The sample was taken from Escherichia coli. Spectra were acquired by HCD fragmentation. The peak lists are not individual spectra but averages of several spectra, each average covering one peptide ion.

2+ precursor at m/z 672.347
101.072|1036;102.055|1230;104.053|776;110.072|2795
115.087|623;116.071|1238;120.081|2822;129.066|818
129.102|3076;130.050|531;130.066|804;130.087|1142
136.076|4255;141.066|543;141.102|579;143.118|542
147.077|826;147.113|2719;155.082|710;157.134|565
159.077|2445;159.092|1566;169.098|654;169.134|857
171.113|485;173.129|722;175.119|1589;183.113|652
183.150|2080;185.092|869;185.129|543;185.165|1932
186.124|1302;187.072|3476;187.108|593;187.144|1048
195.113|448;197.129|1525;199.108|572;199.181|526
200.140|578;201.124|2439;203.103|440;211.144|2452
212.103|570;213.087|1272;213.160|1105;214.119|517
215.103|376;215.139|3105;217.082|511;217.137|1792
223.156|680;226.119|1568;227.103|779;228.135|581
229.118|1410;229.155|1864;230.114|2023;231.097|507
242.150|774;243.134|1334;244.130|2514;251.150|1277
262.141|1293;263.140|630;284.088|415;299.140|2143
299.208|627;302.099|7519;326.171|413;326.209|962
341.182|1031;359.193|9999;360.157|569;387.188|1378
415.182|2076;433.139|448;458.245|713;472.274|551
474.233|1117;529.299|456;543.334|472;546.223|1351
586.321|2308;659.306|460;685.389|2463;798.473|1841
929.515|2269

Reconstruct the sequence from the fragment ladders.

Given a precursor m/z of 672.347 and a charge of 2+, the neutral mass equals 1342.679 Da.

For the y series, read from the C-terminus and start from water plus a proton (19.018):
y1 147.113: +128.095 = K
y2 262.141: +115.028 = D
y3 359.193: +97.052 = P
y4 472.274: +113.081 = L/I
y5 529.299: +57.025 = G
y6 586.321: +57.022 = G
y7 685.389: +99.068 = V
y8 798.473: +113.084 = L/I
y9 929.515: +131.042 = M
Final y -> MH+: 414.17 = an unresolved gap

b ladder, starting at 1.007 for a proton, read from the N-terminus:
b ion 187.072: +186.065 = a mass that would fit W, or A + D, or E + G
b ion 302.099: +115.027 = D
b ion 415.182: +113.083 = L/I
b ion 546.223: +131.041 = M
b ion 659.306: +113.083 = L/I

Result: <186.065>DLMLVGGLPDK, incomplete where a mass is shown. Each L may be isoleucine.

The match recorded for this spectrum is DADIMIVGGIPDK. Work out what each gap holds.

DA accounts for the 186.065 gap (calc. 186.064).
Total: 1342.680 Da calculated, 1342.679 Da from the precursor.

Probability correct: 0.99
Marked peaks: 104.053 (imm. M), 129.102 (y1-H2O+), 130.087 (y1-NH3+), 147.113 (y1+), 159.077 (a2+), 187.072 (b2+), 214.119 (int VGG), 228.135 (int GGI), 244.130 (y2-H2O+), 262.141 (y2+), 284.088 (b3-H2O+), 302.099 (b3+), 326.171 (int IPD), 341.182 (y3-H2O+), 359.193 (y3+), 360.157 (int DIM), 387.188 (a4+), 415.182 (b4+), 472.274 (y4+), 529.299 (y5+), 546.223 (b5+), 586.321 (y6+), 659.306 (b6+), 685.389 (y7+), 798.473 (y8+), 929.515 (y9+)